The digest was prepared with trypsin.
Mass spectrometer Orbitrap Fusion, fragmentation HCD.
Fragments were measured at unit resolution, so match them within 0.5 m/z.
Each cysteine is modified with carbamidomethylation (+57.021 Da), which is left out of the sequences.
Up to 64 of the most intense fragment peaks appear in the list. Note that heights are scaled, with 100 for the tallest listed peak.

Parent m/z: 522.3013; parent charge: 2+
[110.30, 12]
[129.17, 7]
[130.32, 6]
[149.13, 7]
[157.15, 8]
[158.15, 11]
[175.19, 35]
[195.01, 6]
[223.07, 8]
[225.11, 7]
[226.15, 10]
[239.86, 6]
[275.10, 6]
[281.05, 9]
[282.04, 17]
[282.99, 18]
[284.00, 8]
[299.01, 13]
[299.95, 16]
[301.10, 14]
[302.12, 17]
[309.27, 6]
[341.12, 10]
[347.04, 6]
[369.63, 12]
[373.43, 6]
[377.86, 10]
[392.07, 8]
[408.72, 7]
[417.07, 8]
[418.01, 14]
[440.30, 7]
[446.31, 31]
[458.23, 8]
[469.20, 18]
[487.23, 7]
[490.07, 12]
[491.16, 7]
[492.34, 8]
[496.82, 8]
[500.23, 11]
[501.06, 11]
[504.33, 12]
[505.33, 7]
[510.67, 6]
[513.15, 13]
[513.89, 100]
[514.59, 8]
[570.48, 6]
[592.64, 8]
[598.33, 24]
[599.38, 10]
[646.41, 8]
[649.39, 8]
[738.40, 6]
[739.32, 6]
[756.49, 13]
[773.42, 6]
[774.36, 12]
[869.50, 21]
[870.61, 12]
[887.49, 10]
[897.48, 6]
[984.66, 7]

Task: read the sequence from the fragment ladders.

Precursor m/z 522.3013 at 2+ works out to 1042.588 Da neutral mass.

y series, C-terminal residue first, counted from water plus a proton (19.018):
y1 175.19: +156.17 = R
y(n) 446.31: +271.12 = tentatively D + R, order unknown
y(n) 646.41: +200.10 = tentatively A + E, or L/I + S, or T + V, order unknown
y(n) 774.36: +127.95 = K/Q
y(n) 887.49: +113.13 = L/I
Between the last y ion and the whole peptide (MH+): 156.11 = R

b series read N-terminus first; origin at a proton (1.007):
b(n) 469.20: +468.19 = a gap, left open
b(n) 598.33: +129.13 = E
b(n) 756.49: +158.16 = tentatively A + S, or G + T, order unknown
b(n) 869.50: +113.01 = L/I
From the final b ion to the whole peptide (MH+ minus water): 156.08 = R

Across the two ladders, b 469.20 to the complement of y 646.41: 71.01 = A

Result: RL(K/Q)AE[158.16]LR, incomplete where a mass is shown. L is written for L/I.

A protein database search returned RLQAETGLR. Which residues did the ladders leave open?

Gap 158.16 -> TG (158.069)
The whole peptide comes to 1042.588 Da, against 1042.588 measured.

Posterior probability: 0.99
Peak identities: 129.17 = a1 | 157.15 = y1-H2O | 158.15 = y1-NH3 | 175.19 = y1 | 446.31 = y4 | 469.20 = b4 | 513.15 = prec-H2O++ | 598.33 = b5 | 599.38 = b5 isotope | 646.41 = y6 | 738.40 = b7-H2O | 739.32 = b7-NH3 | 756.49 = b7 | 774.36 = y7 | 869.50 = b8 | 870.61 = b8 isotope | 887.49 = y8